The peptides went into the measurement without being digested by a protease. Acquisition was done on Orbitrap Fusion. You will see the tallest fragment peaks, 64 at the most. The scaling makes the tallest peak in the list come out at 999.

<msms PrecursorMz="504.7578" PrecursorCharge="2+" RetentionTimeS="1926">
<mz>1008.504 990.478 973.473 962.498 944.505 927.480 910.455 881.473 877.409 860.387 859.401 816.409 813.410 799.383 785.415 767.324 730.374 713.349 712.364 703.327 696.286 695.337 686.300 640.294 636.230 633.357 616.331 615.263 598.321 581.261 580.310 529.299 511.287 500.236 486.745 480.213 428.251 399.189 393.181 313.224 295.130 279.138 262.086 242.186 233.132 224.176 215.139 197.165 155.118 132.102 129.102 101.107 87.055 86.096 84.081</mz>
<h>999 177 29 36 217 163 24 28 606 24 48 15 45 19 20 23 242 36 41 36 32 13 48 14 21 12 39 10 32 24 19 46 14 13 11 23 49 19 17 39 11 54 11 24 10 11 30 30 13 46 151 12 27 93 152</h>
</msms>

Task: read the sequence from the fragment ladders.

The neutral mass of the precursor (m/z 504.7578, 2+) is 1007.501 Da.

Here is the y series, read from the C-terminus and starting from water plus a proton (19.018):
y1 132.102: +113.084 = L/I
y2 279.138: +147.036 = M(+15.99)
y3 393.181: +114.043 = N
y4 480.213: +87.032 = S
y5 581.261: +101.048 = T
y6 696.286: +115.025 = D
y7 767.324: +71.038 = A
How far from the last y ion to MH+? 241.18 = a gap consistent with K + L/I

b series (read from the N-terminus; start 1.007, a proton):
b2 242.186: +241.179 = a gap consistent with K + L/I
b3 313.224: +71.038 = A
b4 428.251: +115.027 = D
b5 529.299: +101.048 = T
b6 616.331: +87.032 = S
b7 730.374: +114.043 = N
b8 877.409: +147.035 = M(+15.99)
What remains between the final b ion and the whole peptide (MH+, less water)? 113.09 = L/I

From these steps alone: {241.179}ADTSNM[+15.9949]L. L = Leu or Ile.

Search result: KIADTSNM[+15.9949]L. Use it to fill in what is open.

The gap of 241.179 is KI, calculated 241.179.
The whole peptide comes to 1007.496 Da, against 1007.501 measured.

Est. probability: 0.99
Fragment matches:
- imm K-NH3, 84.08
- imm L/I, 86.10
- imm N, 87.06
- a1, 101.11
- y1, 132.10
- y2-CH4SO, 215.14
- b2-H2O, 224.18
- b2, 242.19
- y2, 279.14
- b3, 313.22
- y3, 393.18
- b4, 428.25
- y4, 480.21
- b5-H2O, 511.29
- b5, 529.30
- y5, 581.26
- b6-H2O, 598.32
- b6, 616.33
- y6, 696.29
- y7-CH4SO, 703.33
- b7-H2O, 712.36
- b7-NH3, 713.35
- b7, 730.37
- y7, 767.32
- b8-CH4SO, 813.41
- y8-CH4SO, 816.41
- b8-H2O, 859.40
- b8-NH3, 860.39
- b8, 877.41
- p, 1008.50